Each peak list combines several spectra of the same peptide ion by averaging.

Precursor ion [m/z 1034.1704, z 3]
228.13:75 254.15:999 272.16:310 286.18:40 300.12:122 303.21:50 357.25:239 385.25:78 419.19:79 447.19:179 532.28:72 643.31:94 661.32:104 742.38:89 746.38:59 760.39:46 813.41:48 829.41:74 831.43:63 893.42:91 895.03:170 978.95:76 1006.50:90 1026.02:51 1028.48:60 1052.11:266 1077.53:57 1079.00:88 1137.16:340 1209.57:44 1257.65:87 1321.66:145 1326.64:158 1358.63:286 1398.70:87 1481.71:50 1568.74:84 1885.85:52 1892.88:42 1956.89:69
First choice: VTAIPSDFITVASTESC[+57.0215]PFAIM[+15.9949]ANEEKR
Certainty: 99%
Modified residues: carbamidomethylation on C17 and oxidation on M22; Elemental formula: C134H214N34O46S2; Share of listed intensity explained: 73%; Residues the ladder does not order: V1-A3, P5-F8, S13-E15, P18-F19, A23-E26, K27-R28
Assignments:
b3-H2O 254.15
b3 272.16
internal TAI 286.18
internal PSD 300.12
y2 303.21
a4 357.25
b4 385.25
internal PSDF 447.19
y11++ 661.32
y6 746.38
b8-H2O 813.41
y7-CH4SO 829.41
b8 831.43
y7 893.42
y17++ 978.95
y8 1006.50
y18++ 1028.48
y9 1077.53
y19++ 1079.00
y11-CH4SO 1257.65
y11 1321.66
y24-CH4SO++ 1326.64
y24++ 1358.63
y12 1481.71
y13 1568.74
y16 1885.85
y17-CH4SO 1892.88
y17 1956.89

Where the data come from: In terms of species, the sample is from Escherichia coli. Frag. method: HCD.